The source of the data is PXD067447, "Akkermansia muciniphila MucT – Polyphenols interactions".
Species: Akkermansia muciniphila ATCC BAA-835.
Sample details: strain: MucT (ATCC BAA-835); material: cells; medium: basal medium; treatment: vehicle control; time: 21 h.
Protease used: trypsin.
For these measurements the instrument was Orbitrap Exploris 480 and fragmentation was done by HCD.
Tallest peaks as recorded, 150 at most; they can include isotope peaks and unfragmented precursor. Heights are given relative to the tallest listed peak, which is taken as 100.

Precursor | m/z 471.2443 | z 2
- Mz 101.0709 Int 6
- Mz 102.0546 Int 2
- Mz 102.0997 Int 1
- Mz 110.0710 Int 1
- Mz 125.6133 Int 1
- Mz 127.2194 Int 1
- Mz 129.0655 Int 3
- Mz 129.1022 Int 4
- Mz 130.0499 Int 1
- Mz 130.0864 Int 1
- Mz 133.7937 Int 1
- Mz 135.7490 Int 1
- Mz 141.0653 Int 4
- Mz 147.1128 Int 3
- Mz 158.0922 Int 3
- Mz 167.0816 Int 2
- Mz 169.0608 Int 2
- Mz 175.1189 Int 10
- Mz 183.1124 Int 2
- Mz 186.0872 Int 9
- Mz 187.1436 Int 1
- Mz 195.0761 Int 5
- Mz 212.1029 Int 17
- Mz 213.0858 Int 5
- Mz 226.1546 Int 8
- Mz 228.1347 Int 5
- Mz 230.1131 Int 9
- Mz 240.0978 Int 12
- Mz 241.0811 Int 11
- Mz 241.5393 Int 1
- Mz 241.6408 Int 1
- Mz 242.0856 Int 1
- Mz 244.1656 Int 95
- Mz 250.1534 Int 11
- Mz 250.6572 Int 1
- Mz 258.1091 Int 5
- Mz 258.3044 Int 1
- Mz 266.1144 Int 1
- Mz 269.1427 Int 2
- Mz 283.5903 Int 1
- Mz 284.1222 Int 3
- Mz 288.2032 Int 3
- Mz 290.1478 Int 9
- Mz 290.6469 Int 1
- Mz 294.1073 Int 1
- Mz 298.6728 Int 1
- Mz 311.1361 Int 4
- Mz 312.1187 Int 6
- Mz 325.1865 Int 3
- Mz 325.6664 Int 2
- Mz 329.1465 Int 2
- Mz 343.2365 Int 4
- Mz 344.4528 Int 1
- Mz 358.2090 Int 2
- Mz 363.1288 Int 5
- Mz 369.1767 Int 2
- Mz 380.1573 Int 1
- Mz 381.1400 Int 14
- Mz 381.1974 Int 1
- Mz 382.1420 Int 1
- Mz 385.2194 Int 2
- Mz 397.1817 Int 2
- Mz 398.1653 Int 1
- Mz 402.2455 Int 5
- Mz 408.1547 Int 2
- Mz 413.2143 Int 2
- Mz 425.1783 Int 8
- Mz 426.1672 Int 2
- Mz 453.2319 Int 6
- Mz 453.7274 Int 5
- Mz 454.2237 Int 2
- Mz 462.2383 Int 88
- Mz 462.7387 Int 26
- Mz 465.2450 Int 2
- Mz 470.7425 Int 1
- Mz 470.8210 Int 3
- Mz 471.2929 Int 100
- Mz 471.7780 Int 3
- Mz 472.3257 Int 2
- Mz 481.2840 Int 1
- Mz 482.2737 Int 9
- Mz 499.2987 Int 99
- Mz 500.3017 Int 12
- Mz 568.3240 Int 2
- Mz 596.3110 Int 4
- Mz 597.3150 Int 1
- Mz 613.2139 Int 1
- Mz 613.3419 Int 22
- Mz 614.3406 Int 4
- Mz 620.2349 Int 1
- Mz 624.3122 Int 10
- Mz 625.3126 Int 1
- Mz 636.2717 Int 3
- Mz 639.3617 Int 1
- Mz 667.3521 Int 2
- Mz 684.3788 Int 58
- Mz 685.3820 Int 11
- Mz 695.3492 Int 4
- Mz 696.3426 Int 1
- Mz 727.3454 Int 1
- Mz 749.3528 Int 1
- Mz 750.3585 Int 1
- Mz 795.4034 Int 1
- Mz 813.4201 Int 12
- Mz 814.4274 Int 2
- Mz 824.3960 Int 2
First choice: QEANPNLR, secure
Modifications: none; Precursor error: +1.5 ppm; Bond coverage: 7 of 7; Source protein: Type II secretion system protein (Amuc_1584, B2ULL7); Position in protein: 106-113; Taxon: Akkermansia muciniphila
Peak annotations: y1 (175.1189), y2 (288.2032), y3 (402.2455), y4 (499.2987), y4^2 (250.1534), y5 (613.3419), y6 (684.3788), y7 (813.4201), b2 (258.1091), b3 (329.1465), y1-NH3 (158.0922), y3-NH3 (385.2194), y4-NH3 (482.2737), y4-NH3^2 (241.6408), y5-NH3 (596.3110), y6-NH3 (667.3521), y7-H2O (795.4034), b2-H2O (240.0978), b2-NH3 (241.0811), b3-H2O (311.1361), b3-NH3 (312.1187), b4-H2O (425.1783), b6-H2O (636.2717), b7-H2O (749.3528), a1 (101.0709), a2 (230.1131), parent-H2O^2 (462.2383), internal AN (186.0872), internal NP (212.1029), internal NL (228.1347), internal PNL (325.1865), internal ANPN (397.1817), imm. E (102.0546), b2-NH3+i (242.0856), y4^2+i (250.6572), parent-H2O^2+i (462.7387), y4+i (500.3017), y5-NH3+i (597.3150), y5+i (614.3406), y6+i (685.3820), y7+i (814.4274)